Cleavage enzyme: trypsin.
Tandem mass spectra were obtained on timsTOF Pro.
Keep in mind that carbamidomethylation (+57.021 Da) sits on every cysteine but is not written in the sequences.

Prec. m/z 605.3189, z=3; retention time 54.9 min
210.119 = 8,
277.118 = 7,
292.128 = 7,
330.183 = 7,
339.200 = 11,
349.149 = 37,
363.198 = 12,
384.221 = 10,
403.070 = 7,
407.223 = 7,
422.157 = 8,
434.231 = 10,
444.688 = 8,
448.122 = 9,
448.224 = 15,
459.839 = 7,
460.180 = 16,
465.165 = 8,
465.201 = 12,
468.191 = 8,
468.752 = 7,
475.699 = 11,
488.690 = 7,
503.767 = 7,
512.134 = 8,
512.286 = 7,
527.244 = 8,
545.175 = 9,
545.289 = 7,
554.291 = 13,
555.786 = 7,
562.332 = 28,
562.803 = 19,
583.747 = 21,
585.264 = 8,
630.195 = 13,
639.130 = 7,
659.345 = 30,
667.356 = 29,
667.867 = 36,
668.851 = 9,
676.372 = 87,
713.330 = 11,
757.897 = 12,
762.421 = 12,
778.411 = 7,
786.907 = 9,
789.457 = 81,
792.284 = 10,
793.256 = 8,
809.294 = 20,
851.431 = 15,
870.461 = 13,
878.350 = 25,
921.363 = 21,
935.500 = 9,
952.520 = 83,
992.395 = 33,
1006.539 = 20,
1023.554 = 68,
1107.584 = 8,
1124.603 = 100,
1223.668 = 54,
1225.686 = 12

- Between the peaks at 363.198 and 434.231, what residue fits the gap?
  Observed difference: 71.033. Matching residue: alanine (A). Residue mass: 71.037.

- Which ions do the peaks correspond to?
  int YQ	292.128
int GYQ	349.149
y3	363.198
y4	434.231
y9-NH3^2+	503.767
y9^2+	512.286
y10-NH3^2+	554.291
y5	562.332
y10^2+	562.803
y6-NH3	659.345
y12-H2O^2+	667.356
y6	676.372
y13^2+	757.897
y7	789.457
y8-NH3	935.500
y8	952.520
y9-NH3	1006.539
y9	1023.554
y10-NH3	1107.584
y10	1124.603
y11	1223.668

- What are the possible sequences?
  IEGYQVTAYLNKATSR
Confidence: 99%
Close rivals: none in contention

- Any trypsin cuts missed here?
  The sequence shows 1: after K12.

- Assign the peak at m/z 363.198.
  m/z 363.198 represents y3, namely the last 3 residues (TSR), charge 1+.

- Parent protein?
  Vitellogenin (vtg1, Q92093, Oncorhynchus mykiss), residues 1202 to 1217; number of other genes with the same peptide: 42.

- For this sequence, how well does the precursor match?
  The theoretical m/z is 605.3196, which gives an error of -1.2 ppm.